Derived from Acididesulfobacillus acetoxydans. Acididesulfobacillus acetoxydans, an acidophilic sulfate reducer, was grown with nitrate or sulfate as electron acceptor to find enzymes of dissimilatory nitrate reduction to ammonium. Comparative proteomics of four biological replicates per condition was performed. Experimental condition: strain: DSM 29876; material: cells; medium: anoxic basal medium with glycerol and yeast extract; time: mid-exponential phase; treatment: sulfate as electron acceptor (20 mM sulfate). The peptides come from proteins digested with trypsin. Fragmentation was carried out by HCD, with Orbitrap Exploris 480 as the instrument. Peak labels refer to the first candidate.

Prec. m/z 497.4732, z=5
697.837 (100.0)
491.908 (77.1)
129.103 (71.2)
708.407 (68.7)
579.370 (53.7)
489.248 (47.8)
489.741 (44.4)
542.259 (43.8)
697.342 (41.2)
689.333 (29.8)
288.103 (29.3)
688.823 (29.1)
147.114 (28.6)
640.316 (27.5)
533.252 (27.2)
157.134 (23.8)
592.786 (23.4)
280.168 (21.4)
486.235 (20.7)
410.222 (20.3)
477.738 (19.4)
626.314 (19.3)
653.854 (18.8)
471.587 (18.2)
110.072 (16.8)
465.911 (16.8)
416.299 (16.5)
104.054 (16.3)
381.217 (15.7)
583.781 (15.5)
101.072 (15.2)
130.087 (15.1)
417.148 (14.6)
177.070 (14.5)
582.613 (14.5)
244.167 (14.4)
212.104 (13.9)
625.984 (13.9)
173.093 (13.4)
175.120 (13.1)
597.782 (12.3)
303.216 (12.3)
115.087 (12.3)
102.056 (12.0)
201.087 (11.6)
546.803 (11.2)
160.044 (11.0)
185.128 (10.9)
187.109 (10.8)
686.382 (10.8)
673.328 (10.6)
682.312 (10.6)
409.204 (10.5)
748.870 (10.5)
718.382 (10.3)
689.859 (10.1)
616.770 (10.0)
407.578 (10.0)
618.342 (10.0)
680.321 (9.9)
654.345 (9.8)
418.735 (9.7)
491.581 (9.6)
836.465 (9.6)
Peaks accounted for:
147.114 → y1
244.167 → y2
686.382 → y6
185.128 → b2
129.103 → y1-H2O
130.087 → y1-NH3
157.134 → a2
102.056 → imm E
Proposed peptide: LAEELNGKDFGGRPLTVNEAKPK (confidence 0.60); alternatively none of these (confidence 0.40)